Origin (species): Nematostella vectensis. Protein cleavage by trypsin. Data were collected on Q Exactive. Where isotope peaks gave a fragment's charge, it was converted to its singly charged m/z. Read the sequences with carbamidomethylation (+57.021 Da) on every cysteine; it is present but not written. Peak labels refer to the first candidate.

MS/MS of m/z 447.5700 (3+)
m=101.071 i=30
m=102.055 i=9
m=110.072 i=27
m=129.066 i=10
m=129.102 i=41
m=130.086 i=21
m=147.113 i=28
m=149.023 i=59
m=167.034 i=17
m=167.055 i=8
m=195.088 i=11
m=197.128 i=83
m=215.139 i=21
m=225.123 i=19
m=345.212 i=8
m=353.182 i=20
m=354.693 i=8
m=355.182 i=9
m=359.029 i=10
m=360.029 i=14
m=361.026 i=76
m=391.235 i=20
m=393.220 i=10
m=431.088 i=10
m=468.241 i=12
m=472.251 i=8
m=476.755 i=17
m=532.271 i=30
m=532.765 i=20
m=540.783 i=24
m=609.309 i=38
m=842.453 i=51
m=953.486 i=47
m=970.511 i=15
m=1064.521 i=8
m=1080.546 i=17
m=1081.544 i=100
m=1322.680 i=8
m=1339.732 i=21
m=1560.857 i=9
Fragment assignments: 101.07 (immonium Q); 102.06 (a1); 110.07 (immonium H); 129.10 (y1-H2O); 130.09 (y1-NH3); 147.11 (y1); 195.09 (int GH); 215.14 (a2); 225.12 (b2-H2O); 353.18 (b3-H2O); 391.24 (y3); 393.22 (y6++); 476.76 (y8-H2O++); 540.78 (y9-H2O++); 842.45 (y7); 953.49 (y8-NH3); 970.51 (y8); 1081.54 (y9-NH3)
Best hit: ELQQGHEKPFK, probability 99%
PTMs: none
Formula: C60H93N17O18
Precursor error: -0.2 ppm
Intensity explained: 51%
Backbone bonds with an ion: 5 of 10
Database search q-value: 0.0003
From protein: alanine transaminase (NEMVEDRAFT_v1g236165, A7T0S1)
Position in protein: 50-60
Organism: Nematostella vectensis
Measured neutral mass: 1339.688 Da